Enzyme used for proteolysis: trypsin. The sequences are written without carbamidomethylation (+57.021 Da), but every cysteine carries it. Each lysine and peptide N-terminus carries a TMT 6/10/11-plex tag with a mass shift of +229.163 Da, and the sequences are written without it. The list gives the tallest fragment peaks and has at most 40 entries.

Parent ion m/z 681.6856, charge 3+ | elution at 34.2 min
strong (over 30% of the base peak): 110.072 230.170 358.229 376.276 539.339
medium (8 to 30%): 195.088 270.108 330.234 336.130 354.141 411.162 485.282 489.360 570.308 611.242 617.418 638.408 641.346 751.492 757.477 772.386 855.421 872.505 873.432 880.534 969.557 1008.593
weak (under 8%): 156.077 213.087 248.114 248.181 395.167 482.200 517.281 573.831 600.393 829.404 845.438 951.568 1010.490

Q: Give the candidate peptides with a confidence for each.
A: QPDAMTHPDGM(ox)QIK
Est. probability: 99%

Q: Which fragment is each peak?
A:
110.072  Imm-H
213.087  internal PD
230.170  cleaved tag
270.108  internal PDG
330.234  a1+
358.229  b1+
376.276  y1+
485.282  y7-CH4SO++
489.360  y2+
517.281  y7++
570.308  b3+
600.393  y3-NH3+
617.418  y3+
641.346  b4+
757.477  y5-CH4SO+
772.386  b5+
845.438  a6+
855.421  b6-H2O+
872.505  y6-CH4SO+
873.432  b6+
969.557  y7-CH4SO+
1010.490  b7+